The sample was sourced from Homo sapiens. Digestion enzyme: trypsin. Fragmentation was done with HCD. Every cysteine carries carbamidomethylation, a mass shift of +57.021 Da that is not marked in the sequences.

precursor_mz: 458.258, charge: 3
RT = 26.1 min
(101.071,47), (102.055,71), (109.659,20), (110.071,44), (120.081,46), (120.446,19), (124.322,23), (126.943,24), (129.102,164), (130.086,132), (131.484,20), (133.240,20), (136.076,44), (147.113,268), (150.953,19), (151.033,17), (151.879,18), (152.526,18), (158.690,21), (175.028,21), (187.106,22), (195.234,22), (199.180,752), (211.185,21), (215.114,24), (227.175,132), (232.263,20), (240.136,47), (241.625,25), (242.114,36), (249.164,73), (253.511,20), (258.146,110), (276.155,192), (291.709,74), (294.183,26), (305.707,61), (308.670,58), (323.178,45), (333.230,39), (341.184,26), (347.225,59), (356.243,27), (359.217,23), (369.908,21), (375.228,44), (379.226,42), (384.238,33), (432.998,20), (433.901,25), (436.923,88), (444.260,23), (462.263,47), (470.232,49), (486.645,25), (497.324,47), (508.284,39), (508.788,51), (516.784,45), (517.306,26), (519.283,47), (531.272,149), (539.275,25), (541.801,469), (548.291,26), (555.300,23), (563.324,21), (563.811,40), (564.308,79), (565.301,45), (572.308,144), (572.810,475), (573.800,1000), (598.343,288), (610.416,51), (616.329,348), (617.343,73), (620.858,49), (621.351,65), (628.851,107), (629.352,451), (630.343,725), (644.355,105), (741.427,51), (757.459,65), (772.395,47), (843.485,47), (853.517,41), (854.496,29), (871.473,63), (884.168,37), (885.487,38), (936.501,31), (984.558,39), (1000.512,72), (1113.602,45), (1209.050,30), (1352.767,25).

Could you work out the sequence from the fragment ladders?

The precursor at m/z 458.258 with charge 3+ has a neutral mass of 1371.752 Da.

With water plus a proton (19.018) as the starting point, the y ladder from the C-terminus reads:
y1 147.113: +128.095 = K
y2 276.155: +129.042 = E
y3 375.228: +99.073 = V
y4 462.263: +87.035 = S
y5 519.283: +57.020 = G
y6 616.329: +97.046 = P
From the last y ion up to MH+: 756.43 = unidentified residues

b ions in order from the N-terminus, measured from a proton (1.007):
b2 227.175: +226.168 = tentatively L/I + L/I
b4 497.324: +270.149 = tentatively N + R, order unknown
b5 610.416: +113.092 = L/I
b7 854.496: +244.080 = tentatively D + E, or M(+15.99) + P, order unknown

Given the precursor mass, the b ion at 610.416 and the y ion at 616.329 break bonds that are 147.02 apart: M(+15.99)

Sequence with mass gaps: (226.168 Da)(270.149 Da)LM(ox)PGSVEK. L stands for leucine or isoleucine, which have the same mass.

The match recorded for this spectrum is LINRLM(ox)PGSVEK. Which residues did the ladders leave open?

LI accounts for the 226.168 gap (calc. 226.168).
NR accounts for the 270.149 gap (calc. 270.144).
Total: 1371.754 Da calculated, 1371.752 Da from the precursor.

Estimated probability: 99%
Peak labels: Imm-E at 102.055 | y1-H2O at 129.102 | y1-NH3 at 130.086 | y1 at 147.113 | a2 at 199.180 | b2 at 227.175 | internal PGS at 242.114 | b4++ at 249.164 | y2-H2O at 258.146 | y2 at 276.155 | b5++ at 305.707 | y6++ at 308.670 | internal PGSV at 341.184 | y3 at 375.228 | b6++ at 379.226 | internal INR at 384.238 | y4 at 462.263 | b4 at 497.324 | y9++ at 516.784 | y5 at 519.283 | internal NRLM(ox) at 531.272 | y10-CH4SO++ at 541.801 | y10-NH3++ at 565.301 | y10++ at 573.800 | y11-CH4SO++ at 598.343 | b5 at 610.416 | y6 at 616.329 | y11-H2O++ at 621.351 | y11++ at 630.343 | b7 at 854.496